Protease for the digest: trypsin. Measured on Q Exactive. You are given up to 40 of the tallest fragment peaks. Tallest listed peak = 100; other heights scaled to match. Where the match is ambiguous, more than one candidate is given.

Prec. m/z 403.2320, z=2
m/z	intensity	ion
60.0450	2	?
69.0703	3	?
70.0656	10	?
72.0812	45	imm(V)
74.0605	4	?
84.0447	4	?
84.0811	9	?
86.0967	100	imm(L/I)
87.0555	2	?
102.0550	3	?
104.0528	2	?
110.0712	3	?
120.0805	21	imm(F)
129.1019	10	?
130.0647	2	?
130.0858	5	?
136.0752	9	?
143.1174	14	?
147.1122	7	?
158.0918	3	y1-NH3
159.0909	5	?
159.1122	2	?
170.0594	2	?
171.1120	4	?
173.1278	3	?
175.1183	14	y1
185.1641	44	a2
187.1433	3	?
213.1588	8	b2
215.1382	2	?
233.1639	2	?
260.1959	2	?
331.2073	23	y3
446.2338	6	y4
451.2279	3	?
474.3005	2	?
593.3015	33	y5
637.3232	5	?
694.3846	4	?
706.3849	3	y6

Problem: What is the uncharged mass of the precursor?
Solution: The neutral mass is 804.449 Da, from (m/z − 1.00728) × 2.

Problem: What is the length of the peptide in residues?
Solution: The peptide is 7 residues long.

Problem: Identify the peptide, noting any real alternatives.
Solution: VIFDGVR (0.95)

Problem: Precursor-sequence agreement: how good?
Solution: Calculated m/z 403.2320 implies an error of +0.1 ppm.

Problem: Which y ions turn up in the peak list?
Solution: y1, y3, y4, y5 and y6.

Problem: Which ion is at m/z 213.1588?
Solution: The ion b2 accounts for m/z 213.1588: the first 2 residues (VI), charge 1+.

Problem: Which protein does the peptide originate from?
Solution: Desmoplakin b (LOC115591463, A0A671W225), residues 1446 to 1452 (not unique: other genes encoding it, 1).